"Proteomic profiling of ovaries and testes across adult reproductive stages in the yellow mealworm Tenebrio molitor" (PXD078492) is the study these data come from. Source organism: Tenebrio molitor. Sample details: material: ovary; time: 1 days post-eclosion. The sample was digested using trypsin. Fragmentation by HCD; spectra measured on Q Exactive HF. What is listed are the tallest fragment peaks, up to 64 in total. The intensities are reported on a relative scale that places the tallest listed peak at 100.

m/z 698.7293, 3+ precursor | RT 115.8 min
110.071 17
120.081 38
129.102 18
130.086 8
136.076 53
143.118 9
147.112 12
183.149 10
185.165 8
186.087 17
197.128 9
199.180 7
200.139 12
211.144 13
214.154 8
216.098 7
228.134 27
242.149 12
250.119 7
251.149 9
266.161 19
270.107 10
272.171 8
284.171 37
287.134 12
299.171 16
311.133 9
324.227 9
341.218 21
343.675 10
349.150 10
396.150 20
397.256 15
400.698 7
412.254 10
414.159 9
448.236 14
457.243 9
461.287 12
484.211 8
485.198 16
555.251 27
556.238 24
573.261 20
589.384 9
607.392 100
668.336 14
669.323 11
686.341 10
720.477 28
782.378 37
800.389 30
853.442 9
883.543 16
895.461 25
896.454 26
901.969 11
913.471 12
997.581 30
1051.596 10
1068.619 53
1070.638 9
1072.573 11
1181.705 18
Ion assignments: 147.112: y1; 284.171: y2; 397.256: y3; 607.392: y5; 720.477: y6; 883.543: y7; 997.581: y8; 1068.619: y9; 1181.705: y10; 186.087: b2; 287.134: b3; 573.261: b7; 686.341: b8; 800.389: b9; 913.471: b10; 129.102: y1-H2O; 130.086: y1-NH3; 266.161: y2-H2O; 1051.596: y9-NH3; 270.107: b3-NH3; 414.159: b5-NH3; 484.211: b6-H2O; 485.198: b6-NH3; 555.251: b7-H2O; 556.238: b7-NH3; 668.336: b8-H2O; 669.323: b8-NH3; 782.378: b9-H2O; 895.461: b10-H2O; 896.454: b10-NH3; 183.149: int. LP-CO; 200.139: int. IN-CO; 211.144: int. LP; 216.098: int. SGA; 228.134: int. IN; 251.149: int. LH; 299.171: int. AIN; 324.227: int. LPL; 341.218: int. INL; 349.150: int. ANY; 412.254: int. AINL; 461.287: int. PLLH; 110.071: imm H; 136.076: imm Y
Candidate sequences:
1. QGTSGAAINLLANYLPLLHK	0.99
Elemental formula: C95H156N26O27 | Calculated mass: 2093.1633 Da | Mass error: +1.3 ppm | Intensity explained: 80% | Protein: Uncharacterized protein (GEV33_007797, A0A8J6HIJ5) | Protein's organism: Tenebrio molitor | Measured neutral mass: 2093.166 Da